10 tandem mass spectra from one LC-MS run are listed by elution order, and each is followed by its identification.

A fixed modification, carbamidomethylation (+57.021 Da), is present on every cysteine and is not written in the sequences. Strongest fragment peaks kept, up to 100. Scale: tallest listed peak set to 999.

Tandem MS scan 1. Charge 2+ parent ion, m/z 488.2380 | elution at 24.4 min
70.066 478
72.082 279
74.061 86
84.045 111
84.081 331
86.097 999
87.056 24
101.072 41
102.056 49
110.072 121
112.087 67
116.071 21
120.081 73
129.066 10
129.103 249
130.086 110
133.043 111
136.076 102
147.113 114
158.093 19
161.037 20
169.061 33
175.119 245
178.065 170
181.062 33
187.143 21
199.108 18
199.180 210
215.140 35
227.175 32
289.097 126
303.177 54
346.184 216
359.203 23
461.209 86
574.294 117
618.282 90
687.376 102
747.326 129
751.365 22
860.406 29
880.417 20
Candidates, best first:
1. CQIIDGNR, confident
Modifications: only the fixed ones
Residues whose order the peaks leave open: C1-Q2, G6-N7
Identified fragments:
mz,ion
84.045,Q-NH3 immonium
86.097,L/I immonium
87.056,N immonium
101.072,Q immonium
112.087,R-NH3 immonium
133.043,a1
158.093,y1-NH3
175.119,y1
289.097,b2
346.184,y3
461.209,y4
574.294,y5
687.376,y6

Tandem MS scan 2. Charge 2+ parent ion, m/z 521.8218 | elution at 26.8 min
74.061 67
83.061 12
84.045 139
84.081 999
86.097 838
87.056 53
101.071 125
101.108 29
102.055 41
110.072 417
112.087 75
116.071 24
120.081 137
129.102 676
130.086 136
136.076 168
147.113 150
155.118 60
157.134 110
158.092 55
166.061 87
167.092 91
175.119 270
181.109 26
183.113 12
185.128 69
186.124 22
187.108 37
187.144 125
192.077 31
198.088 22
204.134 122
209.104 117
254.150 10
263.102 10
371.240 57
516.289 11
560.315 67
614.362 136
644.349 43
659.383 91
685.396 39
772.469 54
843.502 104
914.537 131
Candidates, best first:
1. KAALVLNASR, confident
Modifications: none
Residues whose order the peaks leave open: L6-S9
Identified fragments:
mz,ion
84.081,K-NH3 immonium
86.097,L/I immonium
87.056,N immonium
101.108,a1
112.087,R-NH3 immonium
158.092,y1-NH3
175.119,y1
183.113,b2-NH3
254.150,b3-NH3
560.315,y5
659.383,y6
772.469,y7
843.502,y8
914.537,y9

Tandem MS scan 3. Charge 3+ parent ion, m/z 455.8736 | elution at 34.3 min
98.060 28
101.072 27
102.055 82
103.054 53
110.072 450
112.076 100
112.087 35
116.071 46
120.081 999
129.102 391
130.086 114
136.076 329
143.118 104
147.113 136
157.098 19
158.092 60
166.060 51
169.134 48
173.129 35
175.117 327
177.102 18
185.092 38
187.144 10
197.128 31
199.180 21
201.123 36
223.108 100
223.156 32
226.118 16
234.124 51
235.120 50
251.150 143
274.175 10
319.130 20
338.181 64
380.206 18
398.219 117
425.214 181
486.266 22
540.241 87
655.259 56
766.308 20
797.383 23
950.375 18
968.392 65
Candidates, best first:
1. FLHPSEDDSYR, confident
Modifications: none
Residues whose order the peaks leave open: F1-H3, P4-E6
Identified fragments:
mz,ion
102.055,E immonium
110.072,H immonium
112.087,R-NH3 immonium
120.081,F immonium
136.076,Y immonium
157.098,internal-PS-CO
158.092,y1-NH3
175.117,y1
185.092,internal-PS
223.156,internal-LH-CO
235.120,internal-HP
251.150,internal-LH
319.130,y5-H2O 2+
338.181,y2
380.206,b3-H2O
398.219,b3
425.214,y3
540.241,y4
655.259,y5
766.308,y6-H2O
950.375,y8-H2O
968.392,y8

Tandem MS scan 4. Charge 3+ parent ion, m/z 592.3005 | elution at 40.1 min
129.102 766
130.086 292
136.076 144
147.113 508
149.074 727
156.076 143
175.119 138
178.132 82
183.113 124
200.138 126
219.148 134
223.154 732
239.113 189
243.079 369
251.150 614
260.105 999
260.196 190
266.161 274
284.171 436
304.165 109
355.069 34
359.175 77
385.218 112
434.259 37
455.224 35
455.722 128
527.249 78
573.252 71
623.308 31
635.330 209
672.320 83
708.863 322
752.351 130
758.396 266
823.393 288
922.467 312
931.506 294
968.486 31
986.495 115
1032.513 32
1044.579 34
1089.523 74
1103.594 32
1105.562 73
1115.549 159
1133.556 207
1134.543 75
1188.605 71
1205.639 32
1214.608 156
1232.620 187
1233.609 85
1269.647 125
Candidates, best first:
1. MQVFGVENRDTLTHK, fairly confident
Modifications: none
Residues whose order the peaks leave open: M1-Q2, G5-L12
Identified fragments:
mz,ion
129.102,y1-H2O
130.086,y1-NH3
147.113,y1
243.079,b2-NH3
260.105,b2
266.161,y2-H2O
284.171,y2
304.165,internal-VFG
359.175,b3
385.218,y3
635.330,y11 2+
708.863,y12 2+
758.396,y13 2+
1269.647,y11
Another precursor seems to contribute: HLSGLDEAVIK (2+, m/z 591.33): b2 251.150, y2 260.196, b7 752.351, b8 823.393, b9 922.467, y9 931.506

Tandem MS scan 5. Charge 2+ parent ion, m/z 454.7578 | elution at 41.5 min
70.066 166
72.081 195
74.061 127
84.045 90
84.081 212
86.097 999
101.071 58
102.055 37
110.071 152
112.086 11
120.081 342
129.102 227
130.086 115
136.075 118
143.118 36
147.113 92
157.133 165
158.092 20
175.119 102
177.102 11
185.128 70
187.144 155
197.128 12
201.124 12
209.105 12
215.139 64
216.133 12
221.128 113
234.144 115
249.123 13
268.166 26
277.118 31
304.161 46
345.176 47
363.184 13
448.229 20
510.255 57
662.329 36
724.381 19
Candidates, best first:
1. LATLFESK, confident
Modifications: none
Residues whose order the peaks leave open: L1-A2, T3-L4
Identified fragments:
mz,ion
74.061,T immonium
84.045,E-H2O immonium
84.081,K-NH3 immonium
86.097,L/I immonium
102.055,E immonium
120.081,F immonium
129.102,y1-H2O
130.086,y1-NH3
147.113,y1
157.133,a2
185.128,b2
187.144,internal-TL-CO
197.128,internal-TL-H2O
215.139,internal-TL
216.133,y2-H2O
234.144,y2
249.123,internal-FE-CO
268.166,b3-H2O
277.118,internal-FE
345.176,y3-H2O
363.184,y3
510.255,y4
724.381,y6

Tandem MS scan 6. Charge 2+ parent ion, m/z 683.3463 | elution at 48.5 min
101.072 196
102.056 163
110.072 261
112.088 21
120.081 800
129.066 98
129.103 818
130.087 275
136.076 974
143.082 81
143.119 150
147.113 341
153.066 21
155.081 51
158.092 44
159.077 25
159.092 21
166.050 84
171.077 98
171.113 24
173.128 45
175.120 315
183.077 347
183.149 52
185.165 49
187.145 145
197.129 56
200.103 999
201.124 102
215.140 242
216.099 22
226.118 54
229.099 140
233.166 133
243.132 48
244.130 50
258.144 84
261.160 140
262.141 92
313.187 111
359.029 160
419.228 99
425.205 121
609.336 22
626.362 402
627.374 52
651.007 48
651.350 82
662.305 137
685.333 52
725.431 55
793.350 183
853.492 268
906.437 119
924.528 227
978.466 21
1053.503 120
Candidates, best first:
1. AQIFLMNENGTK, confident
Modifications: none
Residues whose order the peaks leave open: A1-Q2, N7-E8, N9-T11
Identified fragments:
mz,ion
101.072,Q immonium
102.056,E immonium
120.081,F immonium
129.103,y1-H2O
130.087,y1-NH3
147.113,y1
183.077,b2-NH3
200.103,b2
313.187,b3
419.228,y4
662.305,y6
793.350,y7
906.437,y8
1053.503,y9

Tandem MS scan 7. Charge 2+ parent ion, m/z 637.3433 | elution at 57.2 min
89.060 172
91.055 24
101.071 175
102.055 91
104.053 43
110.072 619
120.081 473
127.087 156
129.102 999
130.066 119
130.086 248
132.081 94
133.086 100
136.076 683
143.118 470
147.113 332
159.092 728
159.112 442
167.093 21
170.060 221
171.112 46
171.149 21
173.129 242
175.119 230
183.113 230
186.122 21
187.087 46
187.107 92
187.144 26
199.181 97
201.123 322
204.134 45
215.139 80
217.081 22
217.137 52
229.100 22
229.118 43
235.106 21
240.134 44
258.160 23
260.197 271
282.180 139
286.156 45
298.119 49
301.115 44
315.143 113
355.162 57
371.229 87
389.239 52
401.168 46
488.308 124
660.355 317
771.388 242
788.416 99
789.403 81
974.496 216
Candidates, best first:
1. ISVWQGDVELK, confident
Modifications: none
Residues whose order the peaks leave open: I1-S2, G6-D7
Identified fragments:
mz,ion
101.071,Q immonium
102.055,E immonium
129.102,y1-H2O
130.086,y1-NH3
147.113,y1
159.092,W immonium
173.129,a2
183.113,b2-H2O
201.123,b2
260.197,y2
282.180,b3-H2O
301.115,internal-QGD
371.229,y3-H2O
389.239,y3
401.168,internal-GDVE
488.308,y4
660.355,y6
771.388,y7-NH3
788.416,y7
974.496,y8

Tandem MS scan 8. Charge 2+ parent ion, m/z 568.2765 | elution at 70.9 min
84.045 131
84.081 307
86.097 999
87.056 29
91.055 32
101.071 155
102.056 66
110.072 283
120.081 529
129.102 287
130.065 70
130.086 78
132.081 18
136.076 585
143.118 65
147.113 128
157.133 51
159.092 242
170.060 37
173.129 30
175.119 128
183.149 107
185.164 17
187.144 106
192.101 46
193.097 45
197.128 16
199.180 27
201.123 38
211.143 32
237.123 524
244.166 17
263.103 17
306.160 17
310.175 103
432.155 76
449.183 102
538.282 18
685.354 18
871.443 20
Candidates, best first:
1. TYWFDIYK, confident
Modifications: none
Residues whose order the peaks leave open: T1-Y2, D5-I6
Identified fragments:
mz,ion
84.081,K-NH3 immonium
86.097,L/I immonium
120.081,F immonium
129.102,y1-H2O
130.086,y1-NH3
136.076,Y immonium
147.113,y1
159.092,W immonium
237.123,a2
263.103,internal-FD
310.175,y2
449.183,internal-WFD
538.282,y4
685.354,y5
871.443,y6

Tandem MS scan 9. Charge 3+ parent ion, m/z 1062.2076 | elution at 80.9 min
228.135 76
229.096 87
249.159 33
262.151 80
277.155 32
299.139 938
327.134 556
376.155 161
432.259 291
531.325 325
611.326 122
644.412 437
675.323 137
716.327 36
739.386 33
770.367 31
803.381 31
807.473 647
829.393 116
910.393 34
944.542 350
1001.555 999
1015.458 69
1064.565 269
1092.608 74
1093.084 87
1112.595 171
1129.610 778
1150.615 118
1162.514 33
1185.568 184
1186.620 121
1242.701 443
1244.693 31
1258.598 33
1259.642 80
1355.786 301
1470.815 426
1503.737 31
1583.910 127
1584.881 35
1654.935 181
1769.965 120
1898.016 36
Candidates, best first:
1. YYLNNFADGTKQDAIDLLQGHYIVAVSR, confident
Modifications: none
Residues whose order the peaks leave open: L3-D8, G9-K11, A25-V26, S27-R28
Identified fragments:
mz,ion
228.135,internal-LN
229.096,internal-NN
249.159,internal-YL-CO
262.151,y2
277.155,internal-YL
299.139,a2
327.134,b2
432.259,y4
531.325,y5
644.412,y6
807.473,y7
944.542,y8
1001.555,y9
1092.608,y20 2+
1112.595,y10-NH3
1129.610,y10
1242.701,y11
1355.786,y12
1470.815,y13
1583.910,y14
1654.935,y15
1769.965,y16
1898.016,y17

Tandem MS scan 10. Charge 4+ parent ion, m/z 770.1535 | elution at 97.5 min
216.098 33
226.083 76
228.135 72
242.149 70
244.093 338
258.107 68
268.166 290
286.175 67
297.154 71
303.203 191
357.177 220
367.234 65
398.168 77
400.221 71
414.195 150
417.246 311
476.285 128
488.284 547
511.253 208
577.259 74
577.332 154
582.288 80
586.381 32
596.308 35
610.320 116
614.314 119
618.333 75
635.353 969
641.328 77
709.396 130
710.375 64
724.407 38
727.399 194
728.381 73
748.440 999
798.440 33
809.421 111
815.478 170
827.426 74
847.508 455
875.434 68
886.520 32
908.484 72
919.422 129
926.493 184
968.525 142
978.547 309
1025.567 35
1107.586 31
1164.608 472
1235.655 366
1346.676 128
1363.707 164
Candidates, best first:
1. VVSVGDGIAQVYGLNEIQAGEMVLFANGVK, confident
Modifications: none
Residues whose order the peaks leave open: V1-S3, V4-G7, Y12-I17, G28-K30
Identified fragments:
mz,ion
216.098,internal-NE-CO
226.083,internal-NE-H2O
228.135,internal-QV
242.149,internal-IQ
244.093,internal-NE
258.107,internal-AGE
268.166,b3-H2O
286.175,b3
303.203,y3
357.177,internal-LNE
367.234,b4-H2O
400.221,y4-NH3
417.246,y4
488.284,y5
596.308,b7-H2O
614.314,b7
618.333,y12 2+
635.353,y6
709.396,b8-H2O
727.399,b8
748.440,y7
798.440,b9
847.508,y8
908.484,b10-H2O
926.493,b10
978.547,y9
1025.567,b11
1107.586,y10
1164.608,y11
1235.655,y12
1346.676,y13-NH3
1363.707,y13

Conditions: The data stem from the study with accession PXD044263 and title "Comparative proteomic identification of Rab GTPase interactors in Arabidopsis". The material is from Arabidopsis thaliana. Sample details: strain: Col-0; material: roots; treatment: naphthyl acetic acid; dose: 5 µM; time: 3 days after treatment (17 days growth); medium: 0.3x Murashige and Skoog, 1% sucrose, liquid; extract: anti-GFP co-immunoprecipitation of crosslinked microsomes. Protease used: trypsin. Instrument for these spectra: Q Exactive.